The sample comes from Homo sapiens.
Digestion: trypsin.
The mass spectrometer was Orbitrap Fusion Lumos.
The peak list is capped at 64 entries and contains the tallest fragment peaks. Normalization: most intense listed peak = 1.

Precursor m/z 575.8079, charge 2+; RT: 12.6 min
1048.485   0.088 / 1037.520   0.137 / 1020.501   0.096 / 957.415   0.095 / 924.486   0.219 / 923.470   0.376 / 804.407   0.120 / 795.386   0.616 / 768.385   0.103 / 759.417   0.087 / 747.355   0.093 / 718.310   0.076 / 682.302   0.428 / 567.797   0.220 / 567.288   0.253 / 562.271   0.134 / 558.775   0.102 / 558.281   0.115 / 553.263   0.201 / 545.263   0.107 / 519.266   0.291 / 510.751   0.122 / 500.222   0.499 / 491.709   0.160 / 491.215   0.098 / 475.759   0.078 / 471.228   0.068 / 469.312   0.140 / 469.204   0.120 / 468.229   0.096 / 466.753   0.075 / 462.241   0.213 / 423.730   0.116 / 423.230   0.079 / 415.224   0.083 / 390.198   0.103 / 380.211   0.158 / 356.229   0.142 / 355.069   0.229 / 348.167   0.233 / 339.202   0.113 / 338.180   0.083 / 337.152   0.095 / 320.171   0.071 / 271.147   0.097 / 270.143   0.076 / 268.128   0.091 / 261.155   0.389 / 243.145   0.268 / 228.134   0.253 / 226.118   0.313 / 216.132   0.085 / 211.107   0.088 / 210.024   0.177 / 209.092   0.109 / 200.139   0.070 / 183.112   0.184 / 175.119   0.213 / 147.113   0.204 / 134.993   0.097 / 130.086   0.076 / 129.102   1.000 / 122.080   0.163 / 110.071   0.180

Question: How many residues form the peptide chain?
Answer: Peptide length = 9 residues.

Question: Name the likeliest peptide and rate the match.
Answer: INKIEYENK
Confidence in the match: 99%
Close rivals: none found

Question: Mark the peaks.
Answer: {"y1-H2O": 129.102, "y1-NH3": 130.086, "y1": 147.113, "a2": 200.139, "b2-NH3": 211.107, "b2": 228.134, "y2-H2O": 243.145, "y2": 261.155, "y4-H2O^2": 268.128, "b3-NH3": 339.202, "b3": 356.229, "y3": 390.198, "y7^2": 462.241, "b4": 469.312, "y8-NH3^2": 510.751, "y8^2": 519.266, "y4": 553.263, "p-NH3^2": 567.288, "y5": 682.302, "y6": 795.386, "y8-NH3": 1020.501, "y8": 1037.520}